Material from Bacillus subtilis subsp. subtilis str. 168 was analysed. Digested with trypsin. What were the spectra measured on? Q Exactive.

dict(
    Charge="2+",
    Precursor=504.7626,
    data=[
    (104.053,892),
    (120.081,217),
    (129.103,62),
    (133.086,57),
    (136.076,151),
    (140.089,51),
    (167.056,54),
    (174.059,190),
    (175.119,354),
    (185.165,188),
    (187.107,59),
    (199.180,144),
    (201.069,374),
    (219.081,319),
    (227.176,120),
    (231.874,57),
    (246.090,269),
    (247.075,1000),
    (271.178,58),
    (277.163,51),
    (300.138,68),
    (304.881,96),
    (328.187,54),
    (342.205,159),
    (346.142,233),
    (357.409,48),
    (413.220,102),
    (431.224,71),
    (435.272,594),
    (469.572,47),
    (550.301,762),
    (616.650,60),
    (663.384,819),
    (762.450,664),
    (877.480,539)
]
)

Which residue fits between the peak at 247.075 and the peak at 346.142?
Gap of 99.067 observed, consistent with residue mass 99.068 for valine (V).

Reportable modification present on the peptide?
Yes. Modification list: deamidation on N2.

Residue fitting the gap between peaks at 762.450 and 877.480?
Gap 115.030: asparagine (N) with deamidation, residue mass 115.027.

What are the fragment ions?
104.053 imm M, 120.081 imm F, 175.119 y1, 219.081 a2, 247.075 b2, 271.178 y2-NH3, 328.187 int N(deam)VI, 346.142 b3, 435.272 y3, 550.301 y4, 663.384 y5, 762.450 y6, 877.480 y7

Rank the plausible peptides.
MN(deam)VIDFLR (almost certain)